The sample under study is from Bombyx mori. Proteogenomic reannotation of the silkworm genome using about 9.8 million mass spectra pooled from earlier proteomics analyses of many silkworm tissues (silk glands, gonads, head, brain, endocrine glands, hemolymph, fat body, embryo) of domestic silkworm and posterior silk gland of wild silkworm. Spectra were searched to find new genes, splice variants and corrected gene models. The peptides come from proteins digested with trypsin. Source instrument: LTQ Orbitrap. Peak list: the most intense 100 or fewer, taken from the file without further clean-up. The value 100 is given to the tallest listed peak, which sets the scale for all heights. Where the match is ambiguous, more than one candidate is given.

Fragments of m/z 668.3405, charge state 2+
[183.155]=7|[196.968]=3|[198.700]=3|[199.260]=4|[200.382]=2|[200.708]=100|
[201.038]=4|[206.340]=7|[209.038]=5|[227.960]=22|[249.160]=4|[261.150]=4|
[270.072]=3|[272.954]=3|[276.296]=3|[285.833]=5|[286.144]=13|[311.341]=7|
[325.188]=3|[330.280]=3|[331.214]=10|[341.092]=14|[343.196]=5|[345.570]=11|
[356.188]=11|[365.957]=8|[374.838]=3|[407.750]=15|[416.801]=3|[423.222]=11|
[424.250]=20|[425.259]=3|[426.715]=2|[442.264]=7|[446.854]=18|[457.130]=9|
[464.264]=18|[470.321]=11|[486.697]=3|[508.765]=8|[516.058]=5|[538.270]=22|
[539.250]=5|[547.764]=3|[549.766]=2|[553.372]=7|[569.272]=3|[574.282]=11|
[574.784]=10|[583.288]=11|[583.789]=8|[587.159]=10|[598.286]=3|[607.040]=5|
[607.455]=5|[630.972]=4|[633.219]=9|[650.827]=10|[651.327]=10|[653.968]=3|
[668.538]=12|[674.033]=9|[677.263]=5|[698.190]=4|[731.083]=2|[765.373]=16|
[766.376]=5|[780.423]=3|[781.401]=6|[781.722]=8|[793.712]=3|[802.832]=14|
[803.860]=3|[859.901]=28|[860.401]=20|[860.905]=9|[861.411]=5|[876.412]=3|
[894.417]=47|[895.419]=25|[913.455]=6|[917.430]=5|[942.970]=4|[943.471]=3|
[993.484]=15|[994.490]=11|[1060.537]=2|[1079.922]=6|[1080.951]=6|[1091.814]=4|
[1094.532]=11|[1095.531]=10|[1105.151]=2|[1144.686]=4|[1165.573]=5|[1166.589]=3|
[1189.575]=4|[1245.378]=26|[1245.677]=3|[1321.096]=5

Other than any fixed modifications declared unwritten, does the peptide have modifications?
None.

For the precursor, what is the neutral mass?
With 1.00728 as the proton mass, (m/z − 1.00728) × 2 = 1334.666 Da.

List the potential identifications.
GLATVENLDFEK 99%

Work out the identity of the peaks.
325.188 b4-H2O, 343.196 b4, 423.222 y3, 424.250 b5-H2O, 442.264 b5, 547.764 y9²⁺, 574.282 y10-H2O²⁺, 574.784 y10-H2O²⁺ iso1, 583.288 y10²⁺, 583.789 y10²⁺ iso1, 651.327 y5, 765.373 y6, 766.376 y6 iso1, 780.423 b8-H2O, 781.401 b8-NH3, 876.412 y7-H2O, 894.417 y7, 895.419 y7 iso1, 913.455 b9, 993.484 y8, 994.490 y8 iso1, 1094.532 y9, 1095.531 y9 iso1, 1165.573 y10, 1189.575 b11

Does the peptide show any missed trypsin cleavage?
None were missed.

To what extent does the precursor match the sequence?
The theoretical value, m/z 668.3432, yields a relative error of -4.0 ppm.

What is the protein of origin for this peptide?
Transferrin (692564, O97158), residues 656 to 667.